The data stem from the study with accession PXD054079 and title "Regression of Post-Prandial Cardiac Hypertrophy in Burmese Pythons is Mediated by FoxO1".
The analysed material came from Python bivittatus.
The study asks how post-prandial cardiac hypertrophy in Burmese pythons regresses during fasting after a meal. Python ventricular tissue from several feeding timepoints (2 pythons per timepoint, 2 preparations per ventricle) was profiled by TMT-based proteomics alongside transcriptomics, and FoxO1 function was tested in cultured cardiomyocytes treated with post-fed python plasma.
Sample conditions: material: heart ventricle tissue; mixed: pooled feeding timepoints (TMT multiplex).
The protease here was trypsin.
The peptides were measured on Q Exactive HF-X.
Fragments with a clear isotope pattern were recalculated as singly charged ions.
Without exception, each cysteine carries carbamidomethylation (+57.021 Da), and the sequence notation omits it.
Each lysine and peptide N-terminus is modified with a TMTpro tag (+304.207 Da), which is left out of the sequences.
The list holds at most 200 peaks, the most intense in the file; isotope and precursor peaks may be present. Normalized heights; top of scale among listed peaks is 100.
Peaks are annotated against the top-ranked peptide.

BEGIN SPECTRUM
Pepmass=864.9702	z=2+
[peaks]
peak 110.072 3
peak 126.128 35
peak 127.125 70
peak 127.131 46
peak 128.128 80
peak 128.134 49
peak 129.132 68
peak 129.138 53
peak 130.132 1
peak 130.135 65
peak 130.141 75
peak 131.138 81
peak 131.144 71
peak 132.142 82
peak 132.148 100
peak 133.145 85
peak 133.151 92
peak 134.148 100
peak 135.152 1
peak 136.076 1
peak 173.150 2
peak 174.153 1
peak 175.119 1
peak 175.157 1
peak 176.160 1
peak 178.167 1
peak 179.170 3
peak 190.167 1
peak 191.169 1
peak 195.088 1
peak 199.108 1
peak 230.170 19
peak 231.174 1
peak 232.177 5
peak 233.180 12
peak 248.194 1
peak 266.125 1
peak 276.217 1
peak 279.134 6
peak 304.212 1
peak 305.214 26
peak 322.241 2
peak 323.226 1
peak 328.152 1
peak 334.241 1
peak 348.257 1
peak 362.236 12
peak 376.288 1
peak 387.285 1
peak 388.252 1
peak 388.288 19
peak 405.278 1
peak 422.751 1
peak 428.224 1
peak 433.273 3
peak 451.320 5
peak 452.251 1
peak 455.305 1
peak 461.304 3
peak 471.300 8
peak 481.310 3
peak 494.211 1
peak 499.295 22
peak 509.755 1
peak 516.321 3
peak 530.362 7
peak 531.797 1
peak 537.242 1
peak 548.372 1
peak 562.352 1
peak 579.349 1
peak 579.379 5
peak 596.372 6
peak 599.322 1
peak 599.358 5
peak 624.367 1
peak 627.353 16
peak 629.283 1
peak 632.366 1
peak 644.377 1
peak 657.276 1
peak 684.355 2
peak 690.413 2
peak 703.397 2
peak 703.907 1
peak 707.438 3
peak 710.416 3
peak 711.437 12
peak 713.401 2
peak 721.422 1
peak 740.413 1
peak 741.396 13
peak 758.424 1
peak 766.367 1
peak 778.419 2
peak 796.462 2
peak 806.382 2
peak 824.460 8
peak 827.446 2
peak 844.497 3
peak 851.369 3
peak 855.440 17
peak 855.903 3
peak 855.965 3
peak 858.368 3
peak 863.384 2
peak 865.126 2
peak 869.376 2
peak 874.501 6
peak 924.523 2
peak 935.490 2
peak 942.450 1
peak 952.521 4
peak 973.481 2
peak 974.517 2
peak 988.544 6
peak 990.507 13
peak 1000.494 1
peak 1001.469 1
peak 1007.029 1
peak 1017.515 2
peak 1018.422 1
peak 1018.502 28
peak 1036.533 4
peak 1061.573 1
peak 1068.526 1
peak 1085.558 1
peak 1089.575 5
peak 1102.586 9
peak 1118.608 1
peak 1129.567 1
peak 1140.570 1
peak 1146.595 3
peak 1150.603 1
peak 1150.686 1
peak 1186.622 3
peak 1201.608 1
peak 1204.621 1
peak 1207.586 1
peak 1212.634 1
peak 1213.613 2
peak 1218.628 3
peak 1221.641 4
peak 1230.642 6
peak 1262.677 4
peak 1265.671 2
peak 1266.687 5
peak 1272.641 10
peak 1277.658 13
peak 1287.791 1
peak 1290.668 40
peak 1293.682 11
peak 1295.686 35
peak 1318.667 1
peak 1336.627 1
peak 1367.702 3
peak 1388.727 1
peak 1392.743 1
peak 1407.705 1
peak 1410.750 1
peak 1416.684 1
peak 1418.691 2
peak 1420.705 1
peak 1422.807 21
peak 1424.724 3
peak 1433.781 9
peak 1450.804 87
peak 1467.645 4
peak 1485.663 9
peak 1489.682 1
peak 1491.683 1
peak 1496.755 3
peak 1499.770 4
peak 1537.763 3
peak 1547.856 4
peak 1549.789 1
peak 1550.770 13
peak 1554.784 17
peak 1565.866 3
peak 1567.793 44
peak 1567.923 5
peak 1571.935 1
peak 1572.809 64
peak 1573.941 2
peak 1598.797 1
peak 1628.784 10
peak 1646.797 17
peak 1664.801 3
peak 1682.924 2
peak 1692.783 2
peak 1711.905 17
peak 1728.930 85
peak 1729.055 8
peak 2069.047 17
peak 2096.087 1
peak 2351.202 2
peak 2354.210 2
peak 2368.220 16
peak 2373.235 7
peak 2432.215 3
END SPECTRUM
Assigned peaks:
279.134: y2
711.437: y3
874.501: y4
988.544: y5
1102.586: y6
1230.642: y7
1367.702: y8
684.355: y8++
362.236: b1
499.295: b2
627.353: b3
741.396: b4
855.440: b5
428.224: b5++
1018.502: b6
509.755: b6++
1450.804: b7
1547.856: b8
1085.558: y6-NH3
1213.613: y7-NH3
1000.494: b6-H2O
1001.469: b6-NH3
1433.781: b7-NH3
334.241: a1
471.300: a2
599.358: a3
713.401: a4
827.446: a5
990.507: a6
1422.807: a7
855.965: prec-H2O++
1728.930: prec
494.211: internal-HQNN
710.416: internal-NYK
824.460: internal-NNYK
110.072: imm. H
136.076: imm. Y
305.214: whole tag
126.128: tag reporter
127.125: tag reporter
127.131: tag reporter
128.128: tag reporter
128.134: tag reporter
129.132: tag reporter
129.138: tag reporter
130.132: tag reporter
130.135: tag reporter
130.141: tag reporter
131.138: tag reporter
131.144: tag reporter
132.142: tag reporter
132.148: tag reporter
133.145: tag reporter
133.151: tag reporter
134.148: tag reporter
135.152: tag reporter
Suggested sequence: GHQNNYKPY
Est. probability: 0.99
Modifications: only the fixed ones
Error: +1.0 ppm
Bonds covered: 8 of 8
Protein: Heterogeneous nuclear ribonucleoprotein A/B (HNRNPAB, A0A9F2KWS6)
Residues: 300-308
Neutral mass: 1727.926 Da